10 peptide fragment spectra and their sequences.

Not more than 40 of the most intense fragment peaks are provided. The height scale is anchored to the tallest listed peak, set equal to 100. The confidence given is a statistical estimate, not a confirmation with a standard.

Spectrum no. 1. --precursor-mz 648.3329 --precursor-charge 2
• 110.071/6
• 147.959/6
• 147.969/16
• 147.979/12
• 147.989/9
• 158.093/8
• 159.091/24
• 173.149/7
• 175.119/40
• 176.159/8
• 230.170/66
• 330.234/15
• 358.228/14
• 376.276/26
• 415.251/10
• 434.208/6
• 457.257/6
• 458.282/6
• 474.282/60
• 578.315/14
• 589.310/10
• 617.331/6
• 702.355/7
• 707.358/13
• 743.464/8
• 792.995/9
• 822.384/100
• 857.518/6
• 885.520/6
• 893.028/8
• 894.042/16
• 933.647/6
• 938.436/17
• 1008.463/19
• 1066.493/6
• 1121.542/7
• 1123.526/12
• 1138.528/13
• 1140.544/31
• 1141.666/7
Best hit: [TMT6plex]-QGYEDWLR [99%]
Peaks accounted for:
y1-NH3: 158.093
Imm-W: 159.091
y1: 175.119
tag ion: 230.170
a1: 330.234
b1: 358.228
b2: 415.251
y3-NH3: 457.257
y3: 474.282
b3: 578.315
y4: 589.310
b4: 707.358
b5: 822.384
y7: 938.436
b6: 1008.463
b7: 1121.542

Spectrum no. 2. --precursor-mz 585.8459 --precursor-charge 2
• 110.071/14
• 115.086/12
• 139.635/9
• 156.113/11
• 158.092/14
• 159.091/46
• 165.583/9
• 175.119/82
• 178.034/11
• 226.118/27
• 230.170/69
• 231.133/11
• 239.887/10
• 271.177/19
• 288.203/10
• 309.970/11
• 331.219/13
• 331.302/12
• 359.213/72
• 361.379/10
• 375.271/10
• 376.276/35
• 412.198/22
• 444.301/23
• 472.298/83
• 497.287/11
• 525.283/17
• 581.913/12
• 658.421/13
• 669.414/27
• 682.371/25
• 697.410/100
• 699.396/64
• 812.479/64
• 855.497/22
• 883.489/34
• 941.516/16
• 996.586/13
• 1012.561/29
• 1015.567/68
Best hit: [TMT6plex]-ELPQWLR [95%]
Peaks accounted for:
y1-NH3: 158.092
Imm-W: 159.091
y1: 175.119
int PQ: 226.118
tag ion: 230.170
y2-NH3: 271.177
y2: 288.203
a1: 331.219
b1: 359.213
int PQW: 412.198
a2: 444.301
b2: 472.298
int LPQW: 525.283
a4: 669.414
y5-NH3: 682.371
b4: 697.410
y5: 699.396
y6: 812.479
a5: 855.497
b5: 883.489

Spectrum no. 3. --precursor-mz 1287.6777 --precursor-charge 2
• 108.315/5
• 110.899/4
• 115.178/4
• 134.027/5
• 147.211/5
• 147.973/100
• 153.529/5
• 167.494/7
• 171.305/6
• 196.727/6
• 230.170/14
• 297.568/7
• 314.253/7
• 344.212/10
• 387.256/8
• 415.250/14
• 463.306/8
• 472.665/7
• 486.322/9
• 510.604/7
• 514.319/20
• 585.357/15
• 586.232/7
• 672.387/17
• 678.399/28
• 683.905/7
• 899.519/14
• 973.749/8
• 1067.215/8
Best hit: [TMT6plex]-NAVASVQNGPGGGPSSSSIGSASK[TMT6plex] [90%]
Peaks accounted for:
tag ion: 230.170
b1: 344.212
a2: 387.256
b2: 415.250
y2: 463.306
a3: 486.322
b3: 514.319
b4: 585.357
b5: 672.387
y5: 678.399
b7: 899.519

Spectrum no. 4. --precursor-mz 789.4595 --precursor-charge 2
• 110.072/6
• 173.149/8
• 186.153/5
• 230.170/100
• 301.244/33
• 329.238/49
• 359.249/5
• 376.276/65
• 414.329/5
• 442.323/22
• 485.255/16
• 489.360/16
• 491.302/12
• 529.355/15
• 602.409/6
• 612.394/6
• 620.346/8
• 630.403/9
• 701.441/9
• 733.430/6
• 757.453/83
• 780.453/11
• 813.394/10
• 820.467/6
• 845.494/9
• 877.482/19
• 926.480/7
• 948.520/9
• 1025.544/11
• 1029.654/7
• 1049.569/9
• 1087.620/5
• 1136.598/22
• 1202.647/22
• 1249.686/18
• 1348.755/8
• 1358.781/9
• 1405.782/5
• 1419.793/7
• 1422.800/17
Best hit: [TMT6plex]-VISTAGSLEDK[TMT6plex] [99%]
Peaks accounted for:
tag ion: 230.170
a1: 301.244
b1: 329.238
y1-NH3: 359.249
y1: 376.276
a2: 414.329
b2: 442.323
y2: 491.302
b3: 529.355
a4: 602.409
b4-H2O: 612.394
y3: 620.346
b4: 630.403
b5: 701.441
y4: 733.430
prec-H2O 2+: 780.453
y5: 820.467
b7: 845.494
y6: 877.482
y7: 948.520
y8: 1049.569
b9: 1087.620
y9: 1136.598
b10: 1202.647
y10: 1249.686

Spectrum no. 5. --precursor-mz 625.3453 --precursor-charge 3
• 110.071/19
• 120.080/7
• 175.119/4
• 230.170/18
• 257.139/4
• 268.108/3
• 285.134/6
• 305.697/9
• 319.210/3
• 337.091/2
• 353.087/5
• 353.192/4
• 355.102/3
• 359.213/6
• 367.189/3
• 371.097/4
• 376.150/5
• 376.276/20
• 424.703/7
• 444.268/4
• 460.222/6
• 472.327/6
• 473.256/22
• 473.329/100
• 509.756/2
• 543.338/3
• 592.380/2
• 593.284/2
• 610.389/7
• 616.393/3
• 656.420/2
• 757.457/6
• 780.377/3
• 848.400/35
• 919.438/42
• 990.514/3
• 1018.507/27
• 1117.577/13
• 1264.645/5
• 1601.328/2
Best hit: [TMT6plex]-ENPYDAVVFHPK[TMT6plex] [99%]
Peaks accounted for:
Imm-H: 110.071
Imm-F: 120.080
tag ion: 230.170
int FH-CO: 257.139
int FH: 285.134
y3 2+: 305.697
b1: 359.213
int PYD: 376.150
y1: 376.276
b2: 473.256
y2: 473.329
y3-H2O: 592.380
y3: 610.389
y4: 757.457
b5: 848.400
b6: 919.438
a7: 990.514
b7: 1018.507
b8: 1117.577
b9: 1264.645

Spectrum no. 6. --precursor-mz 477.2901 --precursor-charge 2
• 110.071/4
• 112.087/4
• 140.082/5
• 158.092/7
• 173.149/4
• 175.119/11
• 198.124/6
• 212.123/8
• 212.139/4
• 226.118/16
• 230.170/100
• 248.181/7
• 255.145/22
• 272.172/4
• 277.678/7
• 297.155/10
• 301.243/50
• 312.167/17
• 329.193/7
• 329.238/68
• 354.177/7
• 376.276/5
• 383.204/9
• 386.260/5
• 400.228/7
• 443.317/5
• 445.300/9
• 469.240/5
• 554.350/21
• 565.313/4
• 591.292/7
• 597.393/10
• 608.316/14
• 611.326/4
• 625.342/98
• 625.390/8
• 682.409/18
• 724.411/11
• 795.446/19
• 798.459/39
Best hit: [TMT6plex]-VPQAGPR [98%]
Peaks accounted for:
Imm-R-NH3: 112.087
y1-NH3: 158.092
y1: 175.119
int PQ-CO: 198.124
int PQ: 226.118
tag ion: 230.170
y2-NH3: 255.145
y2: 272.172
int PQA: 297.155
a1: 301.243
y3-NH3: 312.167
y3: 329.193
b1: 329.238
int PQAG: 354.177
y4-NH3: 383.204
y4: 400.228
b3: 554.350
a4: 597.393
y6-NH3: 608.316
y6: 625.342
b4: 625.390
b5: 682.409

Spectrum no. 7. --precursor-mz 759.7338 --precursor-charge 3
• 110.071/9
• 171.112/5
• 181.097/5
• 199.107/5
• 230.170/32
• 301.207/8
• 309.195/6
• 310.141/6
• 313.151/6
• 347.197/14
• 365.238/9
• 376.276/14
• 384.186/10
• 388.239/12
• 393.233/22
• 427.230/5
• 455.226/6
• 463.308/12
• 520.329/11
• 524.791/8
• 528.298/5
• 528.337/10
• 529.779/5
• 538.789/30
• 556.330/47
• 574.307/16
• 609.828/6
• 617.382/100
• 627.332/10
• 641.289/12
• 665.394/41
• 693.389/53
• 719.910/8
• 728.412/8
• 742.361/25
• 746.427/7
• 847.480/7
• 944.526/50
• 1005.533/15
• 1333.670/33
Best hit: [TMT6plex]-ASPAHPTGGAAADPTEPGSK[TMT6plex] [99%]
Peaks accounted for:
Imm-H: 110.071
int PT-CO: 171.112
int PT-H2O: 181.097
int PT: 199.107
tag ion: 230.170
b1: 301.207
y4 2+: 309.195
int PTGG: 313.151
b5 2+: 347.197
y1: 376.276
int PTGGA: 384.186
b2: 388.239
int PTGGAA: 455.226
y2: 463.308
y3: 520.329
a4: 528.337
b10-H2O 2+: 529.779
b10 2+: 538.789
b4: 556.330
b11 2+: 574.307
b12 2+: 609.828
y4: 617.382
a5: 665.394
b5: 693.389
y5-H2O: 728.412
y5: 746.427
y6: 847.480
y7: 944.526
b9: 1005.533
b13: 1333.670

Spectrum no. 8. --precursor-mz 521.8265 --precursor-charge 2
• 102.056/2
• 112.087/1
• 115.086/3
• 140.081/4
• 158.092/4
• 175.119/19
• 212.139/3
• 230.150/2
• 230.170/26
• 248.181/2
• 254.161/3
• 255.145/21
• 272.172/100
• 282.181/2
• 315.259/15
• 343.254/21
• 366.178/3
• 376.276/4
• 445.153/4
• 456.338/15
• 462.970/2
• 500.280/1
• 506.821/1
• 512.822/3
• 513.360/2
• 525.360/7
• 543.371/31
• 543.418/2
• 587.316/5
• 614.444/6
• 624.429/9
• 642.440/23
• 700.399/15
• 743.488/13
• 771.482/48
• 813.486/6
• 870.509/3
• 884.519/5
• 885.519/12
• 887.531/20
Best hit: [TMT6plex]-ILSVEPR [99%]
Peaks accounted for:
Imm-E: 102.056
Imm-R-NH3: 112.087
y1-NH3: 158.092
y1: 175.119
tag ion: 230.170
y2-H2O: 254.161
y2-NH3: 255.145
y2: 272.172
a1: 315.259
b1: 343.254
b2: 456.338
y4: 500.280
prec-H2O 2+: 512.822
b3-H2O: 525.360
b3: 543.371
y5: 587.316
a4: 614.444
b4-H2O: 624.429
b4: 642.440
y6: 700.399
a5: 743.488
b5: 771.482

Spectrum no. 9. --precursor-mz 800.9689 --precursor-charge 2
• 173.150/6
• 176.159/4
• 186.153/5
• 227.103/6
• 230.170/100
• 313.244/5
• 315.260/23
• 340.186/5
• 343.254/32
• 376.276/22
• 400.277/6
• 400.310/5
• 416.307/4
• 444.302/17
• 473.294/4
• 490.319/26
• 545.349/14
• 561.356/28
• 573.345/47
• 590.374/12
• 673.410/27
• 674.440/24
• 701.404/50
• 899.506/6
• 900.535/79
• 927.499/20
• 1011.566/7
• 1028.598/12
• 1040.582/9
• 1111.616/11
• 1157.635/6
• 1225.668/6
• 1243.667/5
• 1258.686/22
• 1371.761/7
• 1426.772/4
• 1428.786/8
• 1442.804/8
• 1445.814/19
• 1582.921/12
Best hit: [TMT6plex]-LTEQPELANK[TMT6plex] [99%]
Peaks accounted for:
int PE: 227.103
tag ion: 230.170
a1: 315.260
int PEL: 340.186
b1: 343.254
y1: 376.276
a2: 416.307
b2: 444.302
y2-NH3: 473.294
y2: 490.319
a3: 545.349
y3: 561.356
b3: 573.345
a4: 673.410
y4: 674.440
b4: 701.404
a6: 899.506
y6: 900.535
b6: 927.499
y7-NH3: 1011.566
y7: 1028.598
b7: 1040.582
b8: 1111.616
y8: 1157.635
b9: 1225.668
y9: 1258.686

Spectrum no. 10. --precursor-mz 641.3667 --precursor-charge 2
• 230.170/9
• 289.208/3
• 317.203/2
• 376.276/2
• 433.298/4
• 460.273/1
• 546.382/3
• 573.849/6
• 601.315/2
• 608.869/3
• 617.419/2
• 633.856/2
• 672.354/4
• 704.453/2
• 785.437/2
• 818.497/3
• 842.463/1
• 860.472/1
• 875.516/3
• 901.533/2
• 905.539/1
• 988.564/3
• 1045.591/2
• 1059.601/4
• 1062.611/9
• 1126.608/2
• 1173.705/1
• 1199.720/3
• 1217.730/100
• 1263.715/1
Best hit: [TMT6plex]-SM[Oxidation]NSALGK[TMT6plex] [90%]
Peaks accounted for:
tag ion: 230.170
a1: 289.208
b1: 317.203
y1: 376.276
y2: 433.298
y3: 546.382
b4-CH4SO: 601.315
y4: 617.419
b5-CH4SO: 672.354
y5: 704.453
b6-CH4SO: 785.437
y6: 818.497
b7-CH4SO: 842.463
y7-CH4SO: 901.533

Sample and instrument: The material is from Canis lupus familiaris. Proteins were proteolysed with trypsin. Instrument of acquisition: Orbitrap Fusion Lumos.